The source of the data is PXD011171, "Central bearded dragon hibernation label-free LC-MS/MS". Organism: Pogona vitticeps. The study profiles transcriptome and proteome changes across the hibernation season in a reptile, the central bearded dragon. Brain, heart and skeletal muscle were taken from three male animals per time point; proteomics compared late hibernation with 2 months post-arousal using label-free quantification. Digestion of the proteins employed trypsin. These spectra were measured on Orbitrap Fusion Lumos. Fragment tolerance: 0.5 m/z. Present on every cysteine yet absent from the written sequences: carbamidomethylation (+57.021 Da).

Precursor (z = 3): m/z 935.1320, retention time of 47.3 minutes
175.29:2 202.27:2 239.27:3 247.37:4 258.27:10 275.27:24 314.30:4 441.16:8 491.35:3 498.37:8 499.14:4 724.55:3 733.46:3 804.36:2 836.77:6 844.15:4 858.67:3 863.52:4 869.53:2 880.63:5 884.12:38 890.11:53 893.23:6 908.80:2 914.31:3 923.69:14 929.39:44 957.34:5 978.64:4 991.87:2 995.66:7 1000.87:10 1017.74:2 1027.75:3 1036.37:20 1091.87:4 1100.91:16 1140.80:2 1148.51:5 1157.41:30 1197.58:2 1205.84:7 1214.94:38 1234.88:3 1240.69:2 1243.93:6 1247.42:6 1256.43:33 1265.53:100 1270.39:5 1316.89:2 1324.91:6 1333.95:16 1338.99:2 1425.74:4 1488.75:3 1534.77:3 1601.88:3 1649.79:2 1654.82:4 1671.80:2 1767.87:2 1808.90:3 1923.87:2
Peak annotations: 724.55 y6, 880.63 y7 +R, 441.16 y7(2+), 995.66 y8 +D, 498.37 y8(2+), 1671.80 y14, 836.77 y14(2+), 893.23 y15(2+) +I, 957.34 y16(2+) +K, 1000.87 y17(2+) +S, 1036.37 y18(2+) +A, 1100.91 y19(2+) +E, 1157.41 y20(2+) +L, 1214.94 y21(2+) +D, 1265.53 y22(2+) +T, 844.15 y22(3+), 1333.95 y23(2+) +H, 275.27 b2 +HH, 491.35 b4 +TD, 733.46 b6 +LE, 1808.90 b16, 1923.87 b17 +D, 978.64 y8-NH3, 1240.69 y10-NH3, 1425.74 y12-NH3, 1256.43 y22-H2O(2+), 1324.91 y23-H2O(2+), 258.27 b2-NH3, 247.37 a2, 929.39 prec-H2O(3+)
What it could be:
1. HHTDLEASKITQGQFDDRYVLSSR - firm, 99%
Chemical formula: C120H187N37O41
Monoisotopic mass: 2802.3685 Da
Bond coverage: 13 of 23
Protein: Creatine kinase S-type, mitochondrial (CKMT2, A0A6J0TID5)
Residues: 141-164